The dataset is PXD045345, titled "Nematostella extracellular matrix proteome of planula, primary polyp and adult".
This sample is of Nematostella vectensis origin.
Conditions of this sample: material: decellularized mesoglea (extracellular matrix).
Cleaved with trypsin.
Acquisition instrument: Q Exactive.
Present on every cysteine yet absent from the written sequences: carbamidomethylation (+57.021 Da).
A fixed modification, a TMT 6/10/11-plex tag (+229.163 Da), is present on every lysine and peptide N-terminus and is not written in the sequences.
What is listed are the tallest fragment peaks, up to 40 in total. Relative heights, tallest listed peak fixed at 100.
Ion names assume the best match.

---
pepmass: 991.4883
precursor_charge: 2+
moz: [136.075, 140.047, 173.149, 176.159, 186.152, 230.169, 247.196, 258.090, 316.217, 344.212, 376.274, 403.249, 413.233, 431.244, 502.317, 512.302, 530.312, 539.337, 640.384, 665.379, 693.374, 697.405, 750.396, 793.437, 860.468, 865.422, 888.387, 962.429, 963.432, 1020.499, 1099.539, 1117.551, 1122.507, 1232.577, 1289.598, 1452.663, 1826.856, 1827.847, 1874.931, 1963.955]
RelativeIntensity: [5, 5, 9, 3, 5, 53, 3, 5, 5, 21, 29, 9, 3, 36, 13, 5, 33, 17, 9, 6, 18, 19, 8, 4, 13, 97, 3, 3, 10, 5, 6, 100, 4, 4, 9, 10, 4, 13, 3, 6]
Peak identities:
- 136.075: Y immonium
- 230.169: whole tag
- 258.090: int. PC
- 316.217: a1
- 344.212: b1
- 376.274: y1
- 403.249: a2
- 413.233: b2-H2O
- 431.244: b2
- 502.317: a3
- 512.302: b3-H2O
- 530.312: b3
- 539.337: y2
- 640.384: y3
- 665.379: a4
- 693.374: b4
- 697.405: y4
- 750.396: b5
- 860.468: y5
- 865.422: b6
- 1020.499: y6
- 1099.539: y7-H2O
- 1117.551: y7
- 1122.507: b8
- 1232.577: y8
- 1289.598: y9
- 1452.663: y10
Interpretation: NSVYGDPCYGTYK, probability 99%
Precursor mass error: -1.8 ppm | Intensity explained: 88% | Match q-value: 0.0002 | Neutral mass: 1980.962 Da | Residues whose order the peaks leave open: none